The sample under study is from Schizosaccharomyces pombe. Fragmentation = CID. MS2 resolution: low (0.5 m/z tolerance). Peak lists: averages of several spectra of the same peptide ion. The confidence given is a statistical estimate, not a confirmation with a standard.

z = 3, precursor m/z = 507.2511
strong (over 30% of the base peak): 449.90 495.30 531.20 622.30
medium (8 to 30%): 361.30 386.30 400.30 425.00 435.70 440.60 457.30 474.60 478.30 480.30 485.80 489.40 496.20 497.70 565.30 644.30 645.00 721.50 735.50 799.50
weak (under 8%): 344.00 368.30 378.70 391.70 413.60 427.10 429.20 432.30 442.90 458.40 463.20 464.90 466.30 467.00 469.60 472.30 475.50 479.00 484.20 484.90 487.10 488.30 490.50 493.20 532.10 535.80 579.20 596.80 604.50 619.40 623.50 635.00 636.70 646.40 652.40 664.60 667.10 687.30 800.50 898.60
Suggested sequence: NLHVTAYVGDSESK
Certainty: 99%
Close rivals: none found
Elemental formula: C65H102N18O24
Matched intensity: 44%
Backbone bonds with an ion: 4 of 13
Protein: DNA mismatch repair protein msh2 (msh2, O74773)
Species: Schizosaccharomyces pombe
Residues the ladder does not order: N1-Y7, G9-D10, S11-E12, S13-K14
Labelled peaks:
- y7^2, 361.30
- b7^2, 400.30
- b8^2, 449.90
- y9^2 or b9^2, 478.30
- b10^2, 535.80
- y5 or b5, 565.30
- b6-17, 619.40
- y6, 622.30
- b12^2, 644.30
- y7, 721.50
- b7, 799.50
- b7 isotope, 800.50
- b8, 898.60